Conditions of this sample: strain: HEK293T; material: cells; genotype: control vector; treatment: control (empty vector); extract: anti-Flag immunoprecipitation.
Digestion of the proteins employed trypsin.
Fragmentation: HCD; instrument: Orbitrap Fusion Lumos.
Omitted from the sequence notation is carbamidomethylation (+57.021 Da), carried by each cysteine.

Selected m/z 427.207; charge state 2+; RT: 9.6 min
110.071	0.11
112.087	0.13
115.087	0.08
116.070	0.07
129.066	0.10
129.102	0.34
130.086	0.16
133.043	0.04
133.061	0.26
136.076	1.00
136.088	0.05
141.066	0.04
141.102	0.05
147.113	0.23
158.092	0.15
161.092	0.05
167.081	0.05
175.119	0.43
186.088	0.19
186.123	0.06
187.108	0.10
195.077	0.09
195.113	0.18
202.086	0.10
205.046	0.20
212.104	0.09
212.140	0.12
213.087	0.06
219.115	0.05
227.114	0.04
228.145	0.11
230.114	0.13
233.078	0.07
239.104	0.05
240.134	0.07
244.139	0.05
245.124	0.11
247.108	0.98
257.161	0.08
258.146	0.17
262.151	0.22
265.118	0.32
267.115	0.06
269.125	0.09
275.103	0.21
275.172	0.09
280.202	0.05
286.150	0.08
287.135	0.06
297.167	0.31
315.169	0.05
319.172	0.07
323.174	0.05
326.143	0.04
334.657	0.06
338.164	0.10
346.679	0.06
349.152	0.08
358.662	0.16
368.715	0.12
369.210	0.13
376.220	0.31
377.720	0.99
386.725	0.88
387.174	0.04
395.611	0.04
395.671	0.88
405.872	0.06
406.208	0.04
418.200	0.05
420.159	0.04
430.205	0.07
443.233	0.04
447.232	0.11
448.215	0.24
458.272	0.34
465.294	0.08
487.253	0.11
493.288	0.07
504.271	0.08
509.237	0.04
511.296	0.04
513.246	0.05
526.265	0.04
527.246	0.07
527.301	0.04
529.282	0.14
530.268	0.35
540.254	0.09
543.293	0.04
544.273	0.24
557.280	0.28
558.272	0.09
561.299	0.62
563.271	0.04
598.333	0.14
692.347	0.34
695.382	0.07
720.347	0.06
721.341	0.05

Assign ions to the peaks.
{"129.102": "y1-H2O+", "130.086": "y1-NH3+", "136.076": "Imm-Y", "147.113": "y1+", "257.161": "y2-H2O+", "258.146": "y2-NH3+", "265.118": "a2+", "269.125": "internal-GQT-H2O", "275.103": "b2-H2O+", "275.172": "y2+", "287.135": "internal-GQT", "349.152": "internal-YGQ", "376.220": "y3+", "418.200": "prec-H2O++", "487.253": "y4-NH3+", "504.271": "y4+", "543.293": "y5-H2O+", "544.273": "y5-NH3+", "561.299": "y5+"}

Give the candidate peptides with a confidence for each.
EYGQTQK
Probability correct: 0.99